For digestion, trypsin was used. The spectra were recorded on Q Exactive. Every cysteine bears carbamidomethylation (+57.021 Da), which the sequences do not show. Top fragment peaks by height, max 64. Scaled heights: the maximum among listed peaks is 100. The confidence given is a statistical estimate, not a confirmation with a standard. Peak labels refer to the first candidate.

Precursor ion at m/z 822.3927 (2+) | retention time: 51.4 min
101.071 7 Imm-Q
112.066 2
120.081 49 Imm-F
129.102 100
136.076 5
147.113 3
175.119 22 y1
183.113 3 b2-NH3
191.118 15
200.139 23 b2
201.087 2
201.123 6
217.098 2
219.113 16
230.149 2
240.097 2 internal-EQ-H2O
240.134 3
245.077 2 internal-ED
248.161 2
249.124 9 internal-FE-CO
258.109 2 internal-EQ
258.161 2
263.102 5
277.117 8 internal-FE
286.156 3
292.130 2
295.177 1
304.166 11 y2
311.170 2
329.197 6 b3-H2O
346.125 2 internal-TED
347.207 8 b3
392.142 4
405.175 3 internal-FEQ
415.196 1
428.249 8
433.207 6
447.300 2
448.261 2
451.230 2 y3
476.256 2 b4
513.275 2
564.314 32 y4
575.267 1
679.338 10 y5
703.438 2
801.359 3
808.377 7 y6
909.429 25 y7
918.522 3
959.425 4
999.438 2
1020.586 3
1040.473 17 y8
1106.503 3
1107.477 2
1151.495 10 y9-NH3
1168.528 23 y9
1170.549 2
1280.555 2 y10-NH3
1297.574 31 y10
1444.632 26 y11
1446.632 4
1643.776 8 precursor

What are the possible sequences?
{"AKFEQMTEDLFER": "99%"}

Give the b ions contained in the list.
b2, b3 and b4.

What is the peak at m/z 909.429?
The identity of the m/z 909.429 peak is y7: the last 7 residues (TEDLFER), charge 1+.

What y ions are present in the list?
y1, y2, y3, y4, y5, y6, y7, y8, y9, y10 and y11.